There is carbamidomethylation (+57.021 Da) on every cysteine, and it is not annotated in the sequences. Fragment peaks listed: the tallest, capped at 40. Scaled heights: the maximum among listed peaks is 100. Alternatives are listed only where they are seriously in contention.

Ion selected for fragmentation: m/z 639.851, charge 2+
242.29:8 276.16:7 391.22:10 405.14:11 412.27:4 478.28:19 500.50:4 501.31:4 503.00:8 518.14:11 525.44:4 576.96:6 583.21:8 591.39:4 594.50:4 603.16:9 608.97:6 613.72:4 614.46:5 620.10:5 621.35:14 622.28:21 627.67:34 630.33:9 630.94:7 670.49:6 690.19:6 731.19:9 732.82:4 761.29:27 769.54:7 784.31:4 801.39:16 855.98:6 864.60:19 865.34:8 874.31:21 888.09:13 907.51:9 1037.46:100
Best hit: LQYLLGISDEK - firm
PTMs: none
Monoisotopic mass: 1277.6867 Da
Bond coverage: 8 of 10
Identified fragments: y9 at 1037.46, y7 at 761.29, y8 at 874.31, y4 at 478.28, b7 at 801.39, b4 at 518.14, b3 at 405.14, y3 at 391.22, y10²⁺ at 583.21, b2 at 242.29, y2 at 276.16, precursor-H2O²⁺ at 630.94, b6-H2O at 670.49, b5-NH3 at 614.46, b4-NH3 at 501.31, y5 at 591.39, b7-NH3 at 784.31

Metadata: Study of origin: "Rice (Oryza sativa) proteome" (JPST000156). Organism of origin: Oryza sativa. Recorded for this sample: material: undifferentiated cultured cells; extract: tryptic digest; fraction: SCX fraction 2. The proteins underwent trypsin digestion. Note that the instrument was LTQ Orbitrap. MS2 resolution: low (0.5 m/z tolerance).